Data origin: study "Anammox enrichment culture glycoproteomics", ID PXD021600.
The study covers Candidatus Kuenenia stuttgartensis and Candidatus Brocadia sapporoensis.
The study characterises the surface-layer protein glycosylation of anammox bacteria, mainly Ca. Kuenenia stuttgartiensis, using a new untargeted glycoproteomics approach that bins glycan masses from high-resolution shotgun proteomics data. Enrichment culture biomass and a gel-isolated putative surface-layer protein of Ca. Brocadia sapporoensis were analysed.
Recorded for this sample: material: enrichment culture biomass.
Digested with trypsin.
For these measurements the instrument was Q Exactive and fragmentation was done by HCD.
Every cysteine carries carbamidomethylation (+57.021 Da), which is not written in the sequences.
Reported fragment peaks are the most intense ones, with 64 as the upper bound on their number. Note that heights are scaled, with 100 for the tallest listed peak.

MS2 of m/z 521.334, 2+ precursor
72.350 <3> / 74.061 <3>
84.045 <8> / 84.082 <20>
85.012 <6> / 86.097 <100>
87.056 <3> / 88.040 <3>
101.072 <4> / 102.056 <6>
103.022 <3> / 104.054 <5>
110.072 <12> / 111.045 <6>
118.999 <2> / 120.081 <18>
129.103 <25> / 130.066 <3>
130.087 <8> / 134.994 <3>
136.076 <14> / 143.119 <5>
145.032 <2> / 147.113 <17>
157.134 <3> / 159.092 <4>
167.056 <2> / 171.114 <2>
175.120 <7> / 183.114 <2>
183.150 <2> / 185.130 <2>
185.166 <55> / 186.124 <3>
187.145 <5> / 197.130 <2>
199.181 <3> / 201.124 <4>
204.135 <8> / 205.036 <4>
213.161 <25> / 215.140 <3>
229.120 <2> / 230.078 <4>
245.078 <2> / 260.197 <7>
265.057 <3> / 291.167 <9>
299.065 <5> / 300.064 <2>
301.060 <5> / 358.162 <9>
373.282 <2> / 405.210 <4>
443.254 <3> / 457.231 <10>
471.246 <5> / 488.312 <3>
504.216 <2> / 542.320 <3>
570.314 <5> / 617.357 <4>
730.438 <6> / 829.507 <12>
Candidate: VIVLEDIIK
Chance of being right: 99%
Matched intensity: 64%
Source protein: PIN domain-containing protein (kustc0647, Q1PVZ3)
Species: Kuenenia stuttgartiensis
Neutral mass: 1040.653 Da
Order not shown by the fragments: V1-I2
Labelled peaks:
- y1, 147.113
- y2, 260.197
- y3, 373.282
- y4, 488.312
- y5, 617.357
- y6, 730.438
- y7, 829.507
- b2, 213.161
- y1-H2O, 129.103
- y1-NH3, 130.087
- a2, 185.166
- int(DI-CO), 201.124
- int(DI), 229.120
- int(ED), 245.078
- int(LED), 358.162
- int(VLED), 457.231
- int(LEDI), 471.246
- imm(E-H2O), 84.045
- imm(K-NH3), 84.082
- imm(L/I), 86.097
- imm(D), 88.040
- imm(E), 102.056